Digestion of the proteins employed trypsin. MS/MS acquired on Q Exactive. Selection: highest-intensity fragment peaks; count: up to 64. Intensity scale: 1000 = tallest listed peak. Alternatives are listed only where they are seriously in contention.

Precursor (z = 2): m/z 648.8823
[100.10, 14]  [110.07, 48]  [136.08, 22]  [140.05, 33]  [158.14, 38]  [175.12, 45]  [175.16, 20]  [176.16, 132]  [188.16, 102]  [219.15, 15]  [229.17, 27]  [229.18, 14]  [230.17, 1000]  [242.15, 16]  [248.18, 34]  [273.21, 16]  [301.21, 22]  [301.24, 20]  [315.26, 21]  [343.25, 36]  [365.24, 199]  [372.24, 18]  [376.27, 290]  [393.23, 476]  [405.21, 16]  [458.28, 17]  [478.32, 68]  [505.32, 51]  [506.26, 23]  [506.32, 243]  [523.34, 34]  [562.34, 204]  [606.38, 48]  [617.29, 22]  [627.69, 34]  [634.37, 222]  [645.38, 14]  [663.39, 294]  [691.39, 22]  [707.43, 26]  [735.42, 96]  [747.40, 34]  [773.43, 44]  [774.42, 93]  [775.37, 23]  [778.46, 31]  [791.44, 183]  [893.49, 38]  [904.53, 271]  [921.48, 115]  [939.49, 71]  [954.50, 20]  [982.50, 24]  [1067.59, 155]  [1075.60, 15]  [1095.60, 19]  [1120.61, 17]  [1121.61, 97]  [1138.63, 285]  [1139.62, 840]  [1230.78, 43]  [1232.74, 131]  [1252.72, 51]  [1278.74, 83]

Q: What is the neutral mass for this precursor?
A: 1295.750 Da, the result of (m/z minus 1.00728) times 2.

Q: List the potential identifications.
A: [TMT6plex]-YLQTGEK[TMT6plex] (prob. 99%)

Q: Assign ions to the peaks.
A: {"imm. Y": 136.08, "intact tag": 230.17, "int(LQ)": 242.15, "a(1)": 365.24, "y(1)": 376.27, "b(1)": 393.23, "a(2)": 478.32, "y(2)": 505.32, "b(2)": 506.32, "y(3)": 562.34, "a(3)": 606.38, "b(3)": 634.37, "y(4)-H2O": 645.38, "y(4)": 663.39, "a(4)": 707.43, "b(4)": 735.42, "y(5)-H2O": 773.43, "y(5)-NH3": 774.42, "y(5)": 791.44, "a(6)": 893.49, "y(6)": 904.53, "b(6)": 921.48}

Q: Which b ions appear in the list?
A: b1, b2, b3, b4 and b6.

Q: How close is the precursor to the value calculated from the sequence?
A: Expected m/z 648.8818; deviation +0.7 ppm.